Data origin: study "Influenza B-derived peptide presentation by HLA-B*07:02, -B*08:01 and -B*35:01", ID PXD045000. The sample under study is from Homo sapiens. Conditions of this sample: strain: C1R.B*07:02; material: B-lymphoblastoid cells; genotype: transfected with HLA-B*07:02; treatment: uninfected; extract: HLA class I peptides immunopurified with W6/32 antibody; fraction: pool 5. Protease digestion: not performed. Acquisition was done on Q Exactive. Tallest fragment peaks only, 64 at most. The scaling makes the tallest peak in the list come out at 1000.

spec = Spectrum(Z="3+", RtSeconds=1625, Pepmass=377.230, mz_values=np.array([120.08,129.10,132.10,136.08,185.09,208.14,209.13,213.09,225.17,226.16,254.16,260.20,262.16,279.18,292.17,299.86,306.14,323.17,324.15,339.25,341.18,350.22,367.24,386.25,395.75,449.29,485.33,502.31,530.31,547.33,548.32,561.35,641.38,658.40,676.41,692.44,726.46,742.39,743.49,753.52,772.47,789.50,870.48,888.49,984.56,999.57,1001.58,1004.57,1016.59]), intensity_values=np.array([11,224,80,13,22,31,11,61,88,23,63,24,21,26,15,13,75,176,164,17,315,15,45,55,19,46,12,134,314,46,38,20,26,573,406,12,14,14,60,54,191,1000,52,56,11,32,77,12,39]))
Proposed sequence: KPDPRIYKL, near certain
Molecular formula: C53H88N14O13; Calculated mass: 1128.6655 Da; Matched intensity: 68%; Bonds covered: 6 of 8; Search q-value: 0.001; Taxon: Homo sapiens; Observed mass: 1128.668 Da; Residues the ladder does not order: R5-Y7
Labelled peaks:
132.10	y1
260.20	y2
692.44	y5
789.50	y6
1001.58	y8
226.16	b2
341.18	b3
870.48	b7
772.47	y6-NH3
208.14	b2-H2O
209.13	b2-NH3
323.17	b3-H2O
324.15	b3-NH3
185.09	internal PD-CO
213.09	internal PD
254.16	internal PR
292.17	internal YK
367.24	internal PRI
530.31	internal PRIY
561.35	internal RIYK
658.40	internal PRIYK
742.39	internal PDPRIY
136.08	immonium Y